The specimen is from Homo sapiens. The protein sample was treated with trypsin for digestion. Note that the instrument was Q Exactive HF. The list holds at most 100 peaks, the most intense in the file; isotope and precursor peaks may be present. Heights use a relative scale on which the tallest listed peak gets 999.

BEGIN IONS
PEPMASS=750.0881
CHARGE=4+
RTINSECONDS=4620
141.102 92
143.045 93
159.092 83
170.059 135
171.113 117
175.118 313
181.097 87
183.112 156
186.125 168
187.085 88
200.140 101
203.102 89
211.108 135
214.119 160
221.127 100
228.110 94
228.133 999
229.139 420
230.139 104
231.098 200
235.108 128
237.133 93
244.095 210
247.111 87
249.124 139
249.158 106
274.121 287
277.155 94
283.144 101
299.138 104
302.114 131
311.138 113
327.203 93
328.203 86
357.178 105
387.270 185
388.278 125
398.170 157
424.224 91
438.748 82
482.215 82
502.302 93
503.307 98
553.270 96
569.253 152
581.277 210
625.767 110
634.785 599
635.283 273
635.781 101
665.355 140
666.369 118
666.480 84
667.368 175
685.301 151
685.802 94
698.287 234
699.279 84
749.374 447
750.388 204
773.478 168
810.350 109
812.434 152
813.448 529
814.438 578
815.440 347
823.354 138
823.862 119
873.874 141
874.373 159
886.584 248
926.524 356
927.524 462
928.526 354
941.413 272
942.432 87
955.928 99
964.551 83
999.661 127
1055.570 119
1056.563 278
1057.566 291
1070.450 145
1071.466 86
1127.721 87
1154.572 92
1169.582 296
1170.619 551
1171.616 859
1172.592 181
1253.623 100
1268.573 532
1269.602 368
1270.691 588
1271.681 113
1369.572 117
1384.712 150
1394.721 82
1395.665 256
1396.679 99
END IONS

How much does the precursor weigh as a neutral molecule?
Subtract 1.00728 from the m/z and multiply the result by 4: 2996.323 Da.

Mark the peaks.
175.118 y(1)+ +R, 569.253 y(4)+ +YAC[Carbamidomethyl], 698.287 y(5)+ +E, 941.413 y(7)+ +KD, 1070.450 y(8)+ +E, 1268.573 y(10)+ +PT, 634.785 y(10)++, 1369.572 y(11)+ +T, 685.301 y(11)++, 823.354 y(13)++ +EF, 873.874 y(14)++ +T, 302.114 b(2)+ +DW, 699.279 b(5)+ +SFY, 625.767 y(10)-H2O++, 274.121 a(2)+, 159.092 W immonium, 635.283 y(10)++ 13C, 635.781 y(10)++ 13C2, 685.802 y(11)++ 13C, 823.862 y(13)++ 13C, 874.373 y(14)++ 13C

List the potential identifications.
DWSFYLLYYTEFTPTEKDEYAC[Carbamidomethyl]R
Confidence: very strong